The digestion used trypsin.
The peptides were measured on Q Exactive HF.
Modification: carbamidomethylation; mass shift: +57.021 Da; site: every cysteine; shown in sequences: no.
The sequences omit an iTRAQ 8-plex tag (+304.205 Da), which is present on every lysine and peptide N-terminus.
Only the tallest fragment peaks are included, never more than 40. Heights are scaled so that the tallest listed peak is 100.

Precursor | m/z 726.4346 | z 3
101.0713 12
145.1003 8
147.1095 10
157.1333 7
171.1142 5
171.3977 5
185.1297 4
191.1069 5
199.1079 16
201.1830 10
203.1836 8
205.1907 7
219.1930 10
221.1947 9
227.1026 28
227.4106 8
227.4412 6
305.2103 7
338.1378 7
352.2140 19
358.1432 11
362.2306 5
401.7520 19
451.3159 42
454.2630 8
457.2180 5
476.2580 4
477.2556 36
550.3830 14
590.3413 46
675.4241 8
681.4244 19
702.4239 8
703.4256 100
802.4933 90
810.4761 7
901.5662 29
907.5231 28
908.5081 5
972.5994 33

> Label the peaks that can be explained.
{"451.3159": "y1 +K", "550.3830": "y2 +V", "681.4244": "y3 +M", "907.5231": "y5 +PE", "454.2630": "y5(2+)", "362.2306": "b1 +G", "477.2556": "b2 +D", "590.3413": "b3 +I", "703.4256": "b4 +L", "802.4933": "b5 +V", "901.5662": "b6 +V", "972.5994": "b7 +A", "199.1079": "int PE-CO", "227.1026": "int PE", "358.1432": "int PEM", "101.0713": "Q immonium", "305.2103": "cleaved tag"}

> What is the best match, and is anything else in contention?
GDILVVAIGQPEMVK
How sure: 0.99

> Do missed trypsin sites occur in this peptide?
Zero missed sites.